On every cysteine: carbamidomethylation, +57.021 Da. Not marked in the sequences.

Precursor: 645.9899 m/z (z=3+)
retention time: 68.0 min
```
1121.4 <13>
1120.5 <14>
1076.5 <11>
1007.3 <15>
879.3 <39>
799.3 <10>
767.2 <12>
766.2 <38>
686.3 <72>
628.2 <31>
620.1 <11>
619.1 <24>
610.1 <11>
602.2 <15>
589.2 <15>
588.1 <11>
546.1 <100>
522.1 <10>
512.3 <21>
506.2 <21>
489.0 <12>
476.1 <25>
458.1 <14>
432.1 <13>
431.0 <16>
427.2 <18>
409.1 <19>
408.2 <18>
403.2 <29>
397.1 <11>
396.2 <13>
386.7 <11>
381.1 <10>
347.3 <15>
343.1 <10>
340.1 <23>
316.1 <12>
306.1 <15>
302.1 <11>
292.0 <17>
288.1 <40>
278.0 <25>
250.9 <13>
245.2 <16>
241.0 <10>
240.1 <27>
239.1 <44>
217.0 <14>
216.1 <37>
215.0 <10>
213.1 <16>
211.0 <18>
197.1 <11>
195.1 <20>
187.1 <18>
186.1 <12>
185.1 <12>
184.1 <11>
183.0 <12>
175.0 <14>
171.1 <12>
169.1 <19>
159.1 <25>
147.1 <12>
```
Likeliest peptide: ASVDEEGKLQLFTDNNR
Match confidence: 99%
Intensity explained: 17%
Backbone bonds with an ion: 9 of 16
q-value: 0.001
Protein: Flagellin C (flaC, P0C6C5)
Order not fixed by the main ion series: A1-S2, V3-D4, E5-K8, T13-D14
Peaks accounted for: y7+ = 879.3, y6+ = 766.2, y3+ = 403.2, b2+ = 159.1, y5+ = 619.1, y8+ = 1007.3, y9+ = 1120.5, y1+ = 175.0, y5+ isotope = 620.1, y13+++ = 522.1

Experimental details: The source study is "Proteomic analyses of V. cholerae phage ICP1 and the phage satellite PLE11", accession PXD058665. The study's record names Vibrio cholerae O1 biovar El Tor str. N16961 and Vibrio phage ICP1_2006_E. Recorded for this sample: strain: ICP1_2006_Dha_E deltaCRISPR deltacas2-3; material: purified ICP1 virions; genotype: PLE-negative host; treatment: infection with ICP1_2006_Dha_E deltaCRISPR deltacas2-3 at MOI 2.5. Enzyme: trypsin. Spectra from Orbitrap Fusion Lumos, fragmentation method HCD. Fragment m/z values are accurate only to about 0.5.